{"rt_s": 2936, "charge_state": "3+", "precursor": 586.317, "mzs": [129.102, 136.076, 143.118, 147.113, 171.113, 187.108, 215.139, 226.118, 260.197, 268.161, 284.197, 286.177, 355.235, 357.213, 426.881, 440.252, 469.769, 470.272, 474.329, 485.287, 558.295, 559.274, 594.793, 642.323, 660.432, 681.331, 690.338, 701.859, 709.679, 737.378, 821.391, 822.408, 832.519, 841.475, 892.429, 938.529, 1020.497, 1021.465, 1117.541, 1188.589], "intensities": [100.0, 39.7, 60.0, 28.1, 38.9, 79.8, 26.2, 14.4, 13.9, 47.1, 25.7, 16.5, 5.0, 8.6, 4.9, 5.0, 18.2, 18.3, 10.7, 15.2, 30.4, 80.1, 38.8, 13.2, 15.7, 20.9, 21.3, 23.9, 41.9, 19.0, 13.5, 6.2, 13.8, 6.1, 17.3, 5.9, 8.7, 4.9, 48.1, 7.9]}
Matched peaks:
- 147.11: y1 +K
- 821.39: y7
- 892.43: y8 +A
- 1020.50: y9 +Q
- 1117.54: y10 +P
- 559.27: y10^2
- 1188.59: y11 +A
- 594.79: y11^2
- 701.86: y13^2 +TL
- 737.38: y14^2 +A
- 171.11: b2 +GI
- 284.20: b3 +L
- 355.24: b4 +A
- 129.10: y1-18
- 642.32: y12-18^2
- 143.12: a2
- 215.14: internal TL
- 226.12: internal PQ
- 286.18: internal LAT
- 357.21: internal ATLA
Peptide: GILATLAPQAGSRENMK [0.99]
Modified residues: none | Elemental formula: C74H129N23O24S | Calculated mass: 1755.9302 Da | Bonds covered: 9 of 16 | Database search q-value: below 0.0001 | Protein's organism: Mus musculus | Observed mass: 1755.929 Da

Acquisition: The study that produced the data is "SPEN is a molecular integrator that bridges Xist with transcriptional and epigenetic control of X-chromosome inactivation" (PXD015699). The sample was taken from Mus musculus. Sample details: material: nuclear extract; extract: GFP-trap immunoprecipitate. The digest was prepared with trypsin. Acquisition: HCD on Q Exactive HF-X.